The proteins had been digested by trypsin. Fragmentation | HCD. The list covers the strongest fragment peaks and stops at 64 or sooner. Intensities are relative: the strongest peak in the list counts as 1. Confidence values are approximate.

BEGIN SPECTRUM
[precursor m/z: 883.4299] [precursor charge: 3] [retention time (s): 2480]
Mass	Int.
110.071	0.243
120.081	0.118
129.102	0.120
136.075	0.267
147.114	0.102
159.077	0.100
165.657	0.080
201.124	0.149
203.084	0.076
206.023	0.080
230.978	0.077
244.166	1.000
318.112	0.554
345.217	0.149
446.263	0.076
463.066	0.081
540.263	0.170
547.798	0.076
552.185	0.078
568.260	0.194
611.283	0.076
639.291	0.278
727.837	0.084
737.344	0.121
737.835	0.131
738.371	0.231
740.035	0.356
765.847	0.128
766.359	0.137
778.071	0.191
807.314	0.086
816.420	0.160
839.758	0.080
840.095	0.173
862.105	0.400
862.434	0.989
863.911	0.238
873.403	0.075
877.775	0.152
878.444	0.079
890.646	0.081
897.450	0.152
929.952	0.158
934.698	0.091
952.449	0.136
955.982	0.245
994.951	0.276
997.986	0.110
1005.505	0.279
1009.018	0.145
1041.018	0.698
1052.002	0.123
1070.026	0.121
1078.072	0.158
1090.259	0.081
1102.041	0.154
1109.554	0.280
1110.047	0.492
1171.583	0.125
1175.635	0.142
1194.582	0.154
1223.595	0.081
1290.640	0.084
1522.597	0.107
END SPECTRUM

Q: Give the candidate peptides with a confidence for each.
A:
  MADLHAVPRGM(+15.99)YDGPVFDLTTTPK, 99%

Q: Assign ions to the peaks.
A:
110.07 Imm-H
120.08 Imm-F
129.10 y1-H2O+
136.08 Imm-Y
147.11 y1+
203.08 b2+
244.17 y2+
318.11 b3+
345.22 y3+
446.26 y4+
540.26 a5+
568.26 b5+
639.29 b6+
737.34 b13++
738.37 b7+
765.85 b14++
839.76 y23+++
840.10 y23+++ 13C
862.11 prec-CH4SO+++
862.43 prec-CH4SO+++ 13C
863.91 b16++
877.78 prec-NH3+++
955.98 y17++
994.95 b18++
1005.51 y18++
1041.02 y19++
1102.04 b20++
1109.55 y20++
1110.05 y20++ 13C
1175.64 y11+
1223.60 y22++
1290.64 y12+